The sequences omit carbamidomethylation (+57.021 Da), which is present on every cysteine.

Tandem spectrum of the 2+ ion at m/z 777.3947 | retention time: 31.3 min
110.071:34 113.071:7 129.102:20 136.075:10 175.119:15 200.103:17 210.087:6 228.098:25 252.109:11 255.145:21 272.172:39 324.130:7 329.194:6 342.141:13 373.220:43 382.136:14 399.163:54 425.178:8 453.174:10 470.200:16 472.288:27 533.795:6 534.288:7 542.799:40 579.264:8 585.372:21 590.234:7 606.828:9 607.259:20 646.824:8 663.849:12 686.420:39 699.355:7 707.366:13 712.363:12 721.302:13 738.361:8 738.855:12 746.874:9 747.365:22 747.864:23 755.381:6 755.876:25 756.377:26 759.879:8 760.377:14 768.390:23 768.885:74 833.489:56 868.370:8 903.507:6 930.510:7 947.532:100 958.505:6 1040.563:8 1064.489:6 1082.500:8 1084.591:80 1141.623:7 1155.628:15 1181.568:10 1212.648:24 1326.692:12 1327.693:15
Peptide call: [Delta:H(2)C(2)]-NSNGAHNFTIVTPR
Estimated confidence: 0.80
Next best: something unlisted, probability 0.20
Fragment assignments: 947.532: y8, 1084.591: y9, 768.885: precursor-17^2, 833.489: y7, 399.163: b4, 373.220: y3, 542.799: y9^2, 272.172: y2, 686.420: y6, 110.071: immonium H, 472.288: y4, 228.098: b2, 1212.648: y11, 768.390: precursor-18^2, 255.145: y2-17, 585.372: y5, 607.259: b6, 200.103: a2, 470.200: b5, 175.119: y1, 1327.693: y12 iso1, 1155.628: y10, 382.136: b4-17, 721.302: b7, 707.366: y13^2, 342.141: b3, 1326.692: y12, 663.849: y12^2, 252.109: HN internal, 453.174: b5-17, 1181.568: b11, 606.828: y11^2, 868.370: b8, 579.264: a6, 1082.500: b10, 590.234: b6-17, 930.510: y8-17, 534.288: y9-17^2, 324.130: b3-18, 113.071: a1, 1064.489: b10-18, 533.795: y9-18^2, 210.087: b2-18

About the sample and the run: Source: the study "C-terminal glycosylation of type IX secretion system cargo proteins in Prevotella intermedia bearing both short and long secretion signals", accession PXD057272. The sample was taken from Prevotella intermedia ATCC 25611 = DSM 20706. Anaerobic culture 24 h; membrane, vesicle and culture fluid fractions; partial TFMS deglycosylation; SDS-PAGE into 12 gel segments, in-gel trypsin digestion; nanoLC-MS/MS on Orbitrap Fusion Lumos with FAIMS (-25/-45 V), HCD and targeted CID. Conditions of this sample: strain: ATCC 25611; medium: brain-heart infusion and tryptic soy broth with hemin, vitamin K and cysteine; time: 24 h growth. Protein cleavage by trypsin. Mass spectrometer: Orbitrap Fusion Lumos.